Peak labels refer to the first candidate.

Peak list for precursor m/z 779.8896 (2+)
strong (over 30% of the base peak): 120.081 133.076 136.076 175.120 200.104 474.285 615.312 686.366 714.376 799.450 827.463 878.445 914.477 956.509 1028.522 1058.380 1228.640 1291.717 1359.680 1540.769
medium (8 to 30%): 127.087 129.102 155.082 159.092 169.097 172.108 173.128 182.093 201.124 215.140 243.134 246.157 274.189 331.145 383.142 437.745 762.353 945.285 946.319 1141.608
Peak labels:
175.120 y1
474.285 y3
686.366 y5
799.450 y6
914.477 y7
1028.522 y8
1141.608 y9
1228.640 y10
1359.680 y11
200.104 b2
331.145 b3
182.093 b2-H2O
172.108 a2
173.128 internal-SL-CO
201.124 internal-SL
159.092 immonium W
Likeliest peptide: QAMSLNDLPDWLR
Probability: 0.99
PTMs: none | Formula: C68H107N19O21S | Precursor error: +2.4 ppm | Share of listed intensity explained: 46% | Protein match: FAD-dependent 2-octaprenylphenol hydroxylase (ubiI, A0A7H8UE59) | Position in protein: 388-400 | Organism: Enterobacter cloacae | Order taken from the database: Q1-A2, P9-D10, W11-L12

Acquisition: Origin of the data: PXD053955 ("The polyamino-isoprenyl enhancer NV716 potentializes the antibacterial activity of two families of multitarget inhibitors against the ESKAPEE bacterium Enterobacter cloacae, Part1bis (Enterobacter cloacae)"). The sample material stems from Enterobacter cloacae. The sample: strain: ATCC 23355; material: cell lysate; extract: streptavidin enrichment of click-labelled proteins. Proteolysis: trypsin. Instrument of acquisition: Q Exactive Plus. The software merged each recognised isotope cluster into one peak at charge 1.